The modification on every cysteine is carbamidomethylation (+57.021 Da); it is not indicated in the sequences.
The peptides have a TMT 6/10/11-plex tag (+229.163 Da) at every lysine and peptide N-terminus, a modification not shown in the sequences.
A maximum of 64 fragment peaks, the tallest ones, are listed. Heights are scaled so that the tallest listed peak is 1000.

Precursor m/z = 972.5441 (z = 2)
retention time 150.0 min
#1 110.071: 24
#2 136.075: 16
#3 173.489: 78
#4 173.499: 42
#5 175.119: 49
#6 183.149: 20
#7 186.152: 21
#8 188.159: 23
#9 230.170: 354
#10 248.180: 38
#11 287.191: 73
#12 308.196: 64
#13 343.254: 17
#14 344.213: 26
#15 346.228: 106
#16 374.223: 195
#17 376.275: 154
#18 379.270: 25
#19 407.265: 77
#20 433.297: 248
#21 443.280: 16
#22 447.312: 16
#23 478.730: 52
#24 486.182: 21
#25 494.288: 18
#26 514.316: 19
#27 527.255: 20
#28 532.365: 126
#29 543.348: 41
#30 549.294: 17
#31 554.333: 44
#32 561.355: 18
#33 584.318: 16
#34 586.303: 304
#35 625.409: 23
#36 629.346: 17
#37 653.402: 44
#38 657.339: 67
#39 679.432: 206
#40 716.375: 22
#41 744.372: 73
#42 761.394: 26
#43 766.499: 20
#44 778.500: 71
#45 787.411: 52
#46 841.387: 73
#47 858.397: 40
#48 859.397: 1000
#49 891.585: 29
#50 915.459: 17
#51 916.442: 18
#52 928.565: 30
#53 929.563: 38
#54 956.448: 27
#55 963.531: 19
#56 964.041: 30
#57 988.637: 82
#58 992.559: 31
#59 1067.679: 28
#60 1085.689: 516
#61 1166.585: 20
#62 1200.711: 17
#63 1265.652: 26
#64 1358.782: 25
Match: GSPDASDPPLVFVGK
ID confidence: 0.99
Also possible: -
Precursor error: -1.7 ppm; Matched intensity: 83%; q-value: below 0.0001
Annotation: 230.170: intact tag, 287.191: b1, 308.196: internal PPL, 346.228: a2, 374.223: b2, 376.275: y1, 407.265: internal PPLV, 433.297: y2, 443.280: a3, 486.182: internal PDASD, 532.365: y3, 543.348: y8 2+, 554.333: internal PPLVF, 586.303: b4, 629.346: a5, 653.402: internal PPLVFV, 657.339: b5, 679.432: y4, 716.375: a6, 744.372: b6, 778.500: y5, 841.387: b7-H2O, 859.397: b7, 891.585: y6, 956.448: b8, 963.531: precursor-H2O 2+, 964.041: precursor-H2O 2+ iso1, 988.637: y7, 1085.689: y8, 1166.585: b10, 1200.711: y9, 1265.652: b11, 1358.782: y11

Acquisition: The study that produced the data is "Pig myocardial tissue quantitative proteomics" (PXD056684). The sample was obtained from Sus scrofa domesticus. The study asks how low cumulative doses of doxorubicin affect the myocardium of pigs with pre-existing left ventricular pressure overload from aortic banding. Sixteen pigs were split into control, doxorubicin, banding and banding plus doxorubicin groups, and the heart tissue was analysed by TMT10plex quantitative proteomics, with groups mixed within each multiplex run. Protein digestion was performed with trypsin. Spectra were recorded on Orbitrap Fusion using HCD fragmentation.